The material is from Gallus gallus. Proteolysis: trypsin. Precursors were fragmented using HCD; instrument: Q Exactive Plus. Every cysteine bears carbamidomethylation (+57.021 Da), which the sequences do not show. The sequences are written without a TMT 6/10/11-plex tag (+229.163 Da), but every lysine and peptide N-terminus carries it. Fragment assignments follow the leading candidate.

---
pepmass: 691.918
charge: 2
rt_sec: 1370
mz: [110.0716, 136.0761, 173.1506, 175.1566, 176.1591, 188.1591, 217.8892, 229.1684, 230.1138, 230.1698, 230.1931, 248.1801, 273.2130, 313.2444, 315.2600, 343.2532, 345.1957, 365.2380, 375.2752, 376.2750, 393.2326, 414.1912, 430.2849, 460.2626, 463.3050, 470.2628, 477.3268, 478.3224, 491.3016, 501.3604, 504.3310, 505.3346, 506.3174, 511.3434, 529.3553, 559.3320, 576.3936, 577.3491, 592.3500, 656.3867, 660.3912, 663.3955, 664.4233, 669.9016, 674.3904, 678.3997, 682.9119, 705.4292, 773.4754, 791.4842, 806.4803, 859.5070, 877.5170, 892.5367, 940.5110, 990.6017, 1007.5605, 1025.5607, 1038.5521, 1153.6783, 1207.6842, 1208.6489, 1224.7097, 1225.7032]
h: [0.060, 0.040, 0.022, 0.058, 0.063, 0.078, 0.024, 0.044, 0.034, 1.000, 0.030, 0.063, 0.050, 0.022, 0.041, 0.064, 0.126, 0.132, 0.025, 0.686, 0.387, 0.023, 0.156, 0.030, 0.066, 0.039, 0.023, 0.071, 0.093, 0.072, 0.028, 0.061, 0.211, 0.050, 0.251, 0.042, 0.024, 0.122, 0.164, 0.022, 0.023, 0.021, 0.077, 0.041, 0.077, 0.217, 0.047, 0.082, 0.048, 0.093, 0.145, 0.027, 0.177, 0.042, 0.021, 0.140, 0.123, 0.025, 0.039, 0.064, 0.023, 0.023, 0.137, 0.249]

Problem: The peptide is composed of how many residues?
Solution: 8 amino acid residues.

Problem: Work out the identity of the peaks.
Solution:
ion	m/z
Y immonium	136.0761
whole tag	230.1698
a1	365.2380
y1	376.2750
b1	393.2326
a2	478.3224
y2	491.3016
b2	506.3174
b3	577.3491
y3	592.3500
b4-H2O	660.3912
b4	678.3997
precursor-H2O++	682.9119
y4	705.4292
b5-H2O	773.4754
b5	791.4842
y5	806.4803
y6-H2O	859.5070
y6	877.5170
b6	892.5367
y7	990.6017
b7	1007.5605

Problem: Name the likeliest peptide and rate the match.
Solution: YIATITDK
Reliability: high, 99%

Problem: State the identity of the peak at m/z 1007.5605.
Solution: m/z 1007.5605 is due to b7, that is, the first 7 residues (YIATITD), charge 1+.

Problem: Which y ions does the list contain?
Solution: y1, y2, y3, y4, y5, y6 and y7.